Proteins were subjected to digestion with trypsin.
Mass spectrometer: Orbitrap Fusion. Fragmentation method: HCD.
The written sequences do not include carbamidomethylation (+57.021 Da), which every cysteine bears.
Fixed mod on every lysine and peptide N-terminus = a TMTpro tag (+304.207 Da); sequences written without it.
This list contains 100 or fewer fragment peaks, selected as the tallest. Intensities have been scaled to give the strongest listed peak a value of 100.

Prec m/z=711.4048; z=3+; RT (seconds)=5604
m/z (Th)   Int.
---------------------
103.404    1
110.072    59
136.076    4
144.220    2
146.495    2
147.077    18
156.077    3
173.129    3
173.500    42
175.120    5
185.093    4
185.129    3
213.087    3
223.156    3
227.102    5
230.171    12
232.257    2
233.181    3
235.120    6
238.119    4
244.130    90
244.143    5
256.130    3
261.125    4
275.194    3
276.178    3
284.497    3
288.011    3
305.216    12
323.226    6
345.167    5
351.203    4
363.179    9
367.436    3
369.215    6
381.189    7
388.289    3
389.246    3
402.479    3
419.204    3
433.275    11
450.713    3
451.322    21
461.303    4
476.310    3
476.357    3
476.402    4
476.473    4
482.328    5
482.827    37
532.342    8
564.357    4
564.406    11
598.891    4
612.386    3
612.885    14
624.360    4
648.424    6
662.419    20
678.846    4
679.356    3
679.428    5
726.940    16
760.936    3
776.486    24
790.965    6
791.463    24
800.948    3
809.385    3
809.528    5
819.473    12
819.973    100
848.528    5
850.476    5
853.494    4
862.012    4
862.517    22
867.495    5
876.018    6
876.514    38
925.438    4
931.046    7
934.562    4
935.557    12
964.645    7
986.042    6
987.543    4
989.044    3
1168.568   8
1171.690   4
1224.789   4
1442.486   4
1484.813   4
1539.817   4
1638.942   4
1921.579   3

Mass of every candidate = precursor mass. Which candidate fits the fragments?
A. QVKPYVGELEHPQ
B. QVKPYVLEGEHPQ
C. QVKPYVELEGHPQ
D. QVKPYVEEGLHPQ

D, which is QVKPYVEEGLHPQ. Matching the b and y ions to the spectrum gives 14 for A, 14 for B, 15 for C and 17 for D.

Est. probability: 0.99
Fragment ions: 147.077 [y1] | 244.130 [y2] | 381.189 [y3] | 809.385 [y7] | 1168.568 [y10] | 850.476 [y12++] | 433.275 [b1] | 532.342 [b2] | 964.645 [b3] | 482.827 [b3++] | 612.885 [b5++] | 662.419 [b6++] | 726.940 [b7++] | 791.463 [b8++] | 1638.942 [b9] | 819.973 [b9++] | 876.514 [b10++] | 227.102 [y2-NH3] | 363.179 [y3-H2O] | 235.120 [HP internal] | 261.125 [PY internal] | 110.072 [immonium H] | 136.076 [immonium Y] | 305.216 [intact tag]